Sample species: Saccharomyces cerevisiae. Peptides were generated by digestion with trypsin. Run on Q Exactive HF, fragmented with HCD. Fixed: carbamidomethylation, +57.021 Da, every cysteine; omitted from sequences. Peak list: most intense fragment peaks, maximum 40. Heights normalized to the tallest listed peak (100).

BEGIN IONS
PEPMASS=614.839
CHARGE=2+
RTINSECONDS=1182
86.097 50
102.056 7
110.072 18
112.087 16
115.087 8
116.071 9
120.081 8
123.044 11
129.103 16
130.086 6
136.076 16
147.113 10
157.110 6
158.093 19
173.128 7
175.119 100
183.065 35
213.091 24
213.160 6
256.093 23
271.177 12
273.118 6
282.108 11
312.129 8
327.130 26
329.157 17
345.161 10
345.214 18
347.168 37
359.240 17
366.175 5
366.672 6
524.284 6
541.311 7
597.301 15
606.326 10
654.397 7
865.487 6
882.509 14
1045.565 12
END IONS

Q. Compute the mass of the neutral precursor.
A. 1227.663 Da; that is (m/z − 1.00728) times 2.

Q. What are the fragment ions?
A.
175.119,y1
347.168,y3
329.157,b3
541.311,b5
654.397,b6
882.509,b8
157.110,y1-H2O
158.093,y1-NH3
273.118,y2-NH3
312.129,b3-NH3
524.284,b5-NH3
865.487,b8-NH3
606.326,p-NH3++
213.160,internal LV
86.097,imm. L/I
112.087,imm. R-NH3

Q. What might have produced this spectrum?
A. RGDLVIIDGDR, confident

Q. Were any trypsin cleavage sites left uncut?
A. Missed after R1; count 1.